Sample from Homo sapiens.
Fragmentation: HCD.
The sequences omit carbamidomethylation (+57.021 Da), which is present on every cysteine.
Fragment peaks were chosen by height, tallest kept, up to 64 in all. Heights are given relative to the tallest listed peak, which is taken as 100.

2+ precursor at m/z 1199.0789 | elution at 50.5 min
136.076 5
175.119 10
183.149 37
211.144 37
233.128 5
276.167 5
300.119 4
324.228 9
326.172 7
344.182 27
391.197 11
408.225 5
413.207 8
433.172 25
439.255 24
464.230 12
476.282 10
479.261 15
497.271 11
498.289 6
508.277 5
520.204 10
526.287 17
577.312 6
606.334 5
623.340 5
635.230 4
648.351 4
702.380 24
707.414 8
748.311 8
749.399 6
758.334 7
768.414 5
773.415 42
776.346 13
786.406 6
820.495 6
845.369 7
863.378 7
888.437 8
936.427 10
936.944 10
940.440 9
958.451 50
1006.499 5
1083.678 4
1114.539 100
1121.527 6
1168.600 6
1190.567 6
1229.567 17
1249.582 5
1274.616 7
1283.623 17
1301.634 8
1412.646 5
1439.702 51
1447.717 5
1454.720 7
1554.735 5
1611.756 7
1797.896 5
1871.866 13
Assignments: 175.12 (y1), 276.17 (y2), 476.28 (y4), 702.38 (y6), 773.42 (y7), 888.44 (y8), 1114.54 (y10), 1229.57 (y11), 1439.70 (y13), 1554.74 (y14), 1611.76 (y15), 1871.87 (y17), 211.14 (b2), 324.23 (b3), 439.26 (b4), 526.29 (b5), 623.34 (b6), 786.41 (b7), 958.45 (b9), 1168.60 (b11), 1283.62 (b12), 508.28 (b5-H2O), 940.44 (b9-H2O), 183.15 (a2), 498.29 (a5), 1190.57 (prec-NH3(2+)), 300.12 (internal DSP), 326.17 (internal DPI), 413.21 (internal IDSP), 433.17 (internal PYGD), 136.08 (immonium Y)
Candidate sequences: {"PIIDSPYGDPIDPEDAPESITR": "99%"}
Calculated monoisotopic mass: 2396.1384 Da | Precursor mass error: +2.0 ppm | Explained intensity: 69% | Protein's organism: Homo sapiens | Order taken from the database: P1-I2, P10-I11, P13-E14, P17-E18, S19-I20